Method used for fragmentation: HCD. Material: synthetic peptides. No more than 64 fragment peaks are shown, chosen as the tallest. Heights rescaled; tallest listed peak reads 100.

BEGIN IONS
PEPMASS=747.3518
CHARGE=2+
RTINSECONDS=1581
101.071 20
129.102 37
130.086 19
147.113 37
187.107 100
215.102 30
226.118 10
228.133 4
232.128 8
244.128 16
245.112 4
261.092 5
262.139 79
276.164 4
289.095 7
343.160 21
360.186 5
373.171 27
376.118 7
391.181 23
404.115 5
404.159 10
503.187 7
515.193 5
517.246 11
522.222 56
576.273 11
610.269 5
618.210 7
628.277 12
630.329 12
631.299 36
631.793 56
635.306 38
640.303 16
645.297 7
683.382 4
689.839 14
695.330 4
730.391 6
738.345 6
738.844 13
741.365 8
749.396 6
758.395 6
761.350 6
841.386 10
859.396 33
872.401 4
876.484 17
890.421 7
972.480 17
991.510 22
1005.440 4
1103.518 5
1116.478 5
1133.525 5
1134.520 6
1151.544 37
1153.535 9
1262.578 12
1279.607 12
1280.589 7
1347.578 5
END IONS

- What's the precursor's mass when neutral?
  It is 1492.689 Da, since (m/z − 1.00728) × 2 gives that value.

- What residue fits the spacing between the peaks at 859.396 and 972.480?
  A difference of 113.084 is observed; it matches leucine or isoleucine (L/I), residue mass 113.084.

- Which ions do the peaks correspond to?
    147.113 y_1 +K
  262.139 y_2 +D
  391.181 y_3 +E
  522.222 y_4 +M
  635.306 y_5 +I
  876.484 y_7 +KI
  991.510 y_8 +D
  1151.544 y_9 +C(+57.02)
  576.273 y_9^2+
  1279.607 y_10 +Q
  640.303 y_10^2+
  689.839 y_11^2+ +V
  215.102 b_2 +DV
  343.160 b_3 +Q
  503.187 b_4 +C(+57.02)
  859.396 b_7 +DKI
  972.480 b_8 +I
  1103.518 b_9 +M
  1347.578 b_11 +ED
  129.102 y_1-H2O
  130.086 y_1-NH3
  244.128 y_2-H2O
  245.112 y_2-NH3
  373.171 y_3-H2O
  1133.525 y_9-H2O
  1134.520 y_9-NH3
  1262.578 y_10-NH3
  631.299 y_10-H2O^2+
  631.793 y_10-NH3^2+
  841.386 b_7-H2O
  187.107 a_2
  738.345 precursor-H2O^2+
  738.844 precursor-NH3^2+
  228.133 int. VQ
  261.092 int. ME
  289.095 int. QC(+57.02)
  376.118 int. MED
  404.159 int. C(+57.02)DK
  517.246 int. C(+57.02)DKI
  101.071 Q immonium

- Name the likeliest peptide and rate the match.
  DVQC(+57.02)DKIIMEDK, high